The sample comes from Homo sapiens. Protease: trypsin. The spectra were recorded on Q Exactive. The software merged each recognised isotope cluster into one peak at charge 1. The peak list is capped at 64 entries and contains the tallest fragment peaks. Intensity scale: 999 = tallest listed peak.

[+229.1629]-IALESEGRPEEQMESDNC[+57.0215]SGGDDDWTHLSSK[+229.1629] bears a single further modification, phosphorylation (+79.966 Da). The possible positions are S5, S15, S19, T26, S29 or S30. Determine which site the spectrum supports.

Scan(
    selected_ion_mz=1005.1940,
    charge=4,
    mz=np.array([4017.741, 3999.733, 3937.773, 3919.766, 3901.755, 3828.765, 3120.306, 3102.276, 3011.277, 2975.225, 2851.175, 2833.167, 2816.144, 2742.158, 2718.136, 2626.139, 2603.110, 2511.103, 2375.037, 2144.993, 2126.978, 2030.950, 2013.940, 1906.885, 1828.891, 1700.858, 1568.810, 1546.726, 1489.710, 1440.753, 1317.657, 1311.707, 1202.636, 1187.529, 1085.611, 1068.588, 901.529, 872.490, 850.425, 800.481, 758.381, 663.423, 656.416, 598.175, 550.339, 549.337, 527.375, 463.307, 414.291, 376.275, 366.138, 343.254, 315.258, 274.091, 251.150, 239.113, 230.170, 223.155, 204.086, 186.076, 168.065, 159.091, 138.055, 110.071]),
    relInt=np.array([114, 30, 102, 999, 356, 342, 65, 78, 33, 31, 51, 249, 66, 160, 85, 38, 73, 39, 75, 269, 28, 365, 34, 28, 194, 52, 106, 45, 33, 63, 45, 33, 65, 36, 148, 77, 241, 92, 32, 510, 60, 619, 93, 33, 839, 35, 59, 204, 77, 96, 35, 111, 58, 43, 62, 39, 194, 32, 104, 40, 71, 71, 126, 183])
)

The site that agrees with b16 at 2030.950 and b17 at 2144.993 is S19 and not S15. Looking at y6 at 901.529, y8 at 1202.636 and y9 at 1317.657, the match is with S19, not with T26. On the basis of y3 at 550.339, y4 at 663.423 and y5 at 800.481, the site that fits is S19, not S29. The site of modification is S19; the peptide is [+229.1629]-IALESEGRPEEQMESDNC[+57.0215]S[+79.9663]GGDDDWTHLSSK[+229.1629].

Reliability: 0.90
Not ruled out: [+229.1629]-IALESEGRPEEQMES[+79.9663]DNC[+57.0215]SGGDDDWTHLSSK[+229.1629], 0.05
Fragment annotation for the first candidate: y1 +K[+229.1629] at 376.275 | y2 +S at 463.307 | y3 +S at 550.339 | y4 +L at 663.423 | y5 +H at 800.481 | y6 +T at 901.529 | y8 +DW at 1202.636 | y9 +D at 1317.657 | y11 +GD at 1489.710 | y12 +G at 1546.726 | b1 +[+229.1629]-I at 343.254 | b2 +A at 414.291 | b3 +L at 527.375 | b4 +E at 656.416 | b6 +SE at 872.490 | b8 +GR at 1085.611 | b10 +PE at 1311.707 | b11 +E at 1440.753 | b12 +Q at 1568.810 | b13++ +M at 850.425 | b14 +E at 1828.891 | b16 +SD at 2030.950 | b17 +N at 2144.993 | y2-H2O++ at 223.155 | b8-NH3 at 1068.588 | b16-NH3 at 2013.940 | b17-H2O at 2126.978 | b19-H3PO4++ at 1187.529 | b22-H3PO4 at 2603.110 | b23-H3PO4 at 2718.136 | b24-H3PO4 at 2833.167 | b26-H3PO4 at 3120.306 | a1 at 315.258 | p at 4017.741 | int. TH at 239.113 | int. HL at 251.150 | imm. H at 110.071 | imm. W at 159.091 | cleaved tag at 230.170